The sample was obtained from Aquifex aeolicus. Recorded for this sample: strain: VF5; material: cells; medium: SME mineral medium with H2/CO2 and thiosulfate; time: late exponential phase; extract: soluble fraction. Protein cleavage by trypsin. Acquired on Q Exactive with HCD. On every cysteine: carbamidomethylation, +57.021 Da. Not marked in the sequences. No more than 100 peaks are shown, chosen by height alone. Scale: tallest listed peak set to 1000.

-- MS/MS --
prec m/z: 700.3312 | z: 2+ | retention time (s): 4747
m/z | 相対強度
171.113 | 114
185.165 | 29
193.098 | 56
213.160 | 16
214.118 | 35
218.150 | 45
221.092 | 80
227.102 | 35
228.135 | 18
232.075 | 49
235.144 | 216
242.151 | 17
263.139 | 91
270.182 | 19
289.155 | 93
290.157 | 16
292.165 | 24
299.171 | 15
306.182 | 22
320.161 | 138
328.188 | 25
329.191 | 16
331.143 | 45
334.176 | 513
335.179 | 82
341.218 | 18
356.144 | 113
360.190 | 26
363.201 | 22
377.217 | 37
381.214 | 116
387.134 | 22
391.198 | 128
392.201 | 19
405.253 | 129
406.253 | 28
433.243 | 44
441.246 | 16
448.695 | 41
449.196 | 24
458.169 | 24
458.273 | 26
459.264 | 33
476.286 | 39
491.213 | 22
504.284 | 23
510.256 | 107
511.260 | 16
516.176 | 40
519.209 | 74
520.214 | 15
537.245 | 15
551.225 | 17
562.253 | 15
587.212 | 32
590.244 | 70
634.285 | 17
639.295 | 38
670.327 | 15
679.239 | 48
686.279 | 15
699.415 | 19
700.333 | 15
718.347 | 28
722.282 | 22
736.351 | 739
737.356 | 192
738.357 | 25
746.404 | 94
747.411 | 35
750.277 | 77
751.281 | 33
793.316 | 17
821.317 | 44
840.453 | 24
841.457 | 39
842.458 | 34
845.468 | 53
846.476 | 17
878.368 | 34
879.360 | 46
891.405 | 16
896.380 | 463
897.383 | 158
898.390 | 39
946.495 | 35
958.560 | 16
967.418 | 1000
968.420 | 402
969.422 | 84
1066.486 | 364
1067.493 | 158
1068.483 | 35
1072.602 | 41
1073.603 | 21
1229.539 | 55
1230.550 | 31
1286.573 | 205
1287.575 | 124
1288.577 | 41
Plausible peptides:
#1 IGYVACPEEYAK 99%
Molecular formula: C63H94N14O20S
Precursor mass error: -0.8 ppm
Share of listed intensity explained: 84%
Backbone bonds with an ion: 10 of 11
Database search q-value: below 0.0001
Protein match: Probable aspartate/prephenate aminotransferase (aspC, O67781)
Position in protein: 248-259
Order not fixed by the main ion series: A11-K12
Peak assignments:
ion	m/z
b2	171.11
GY-CO internal	193.10
y2	218.15
GY internal	221.09
PE internal	227.10
AC internal	232.08
YV-CO internal	235.14
YV internal	263.14
a3	306.18
GYV internal	320.16
VAC internal	331.14
b3	334.18
b3+i	335.18
PEE internal	356.14
y3-H2O	363.20
y3	381.21
CPE internal	387.13
GYVA internal	391.20
GYVA internal+i	392.20
a4	405.25
a4+i	406.25
b4	433.24
y7^2	448.70
y7^2+i	449.20
ACPE internal	458.17
a5	476.29
b5	504.28
y4	510.26
y4+i	511.26
CPEE internal	516.18
PEEY internal	519.21
PEEY internal+i	520.21
PEEYA internal	590.24
y5	639.30
p^2	700.33
y6-H2O	718.35
y6	736.35
y6+i	737.36
y6+2i	738.36
y7-H2O	878.37
y7-NH3	879.36
y7	896.38
y7+i	897.38
y7+2i	898.39
y8	967.42
y8+i	968.42
y8+2i	969.42
y9	1066.49
y9+i	1067.49
y10	1229.54
y10+i	1230.55
y11	1286.57
y11+i	1287.58
y11+2i	1288.58
Probable second peptide in the scan: AAAINIVPTTTGAAK [z=2] - b3 214.12, b5 441.25, y8 746.40, y9 845.47, y10 958.56, y11 1072.60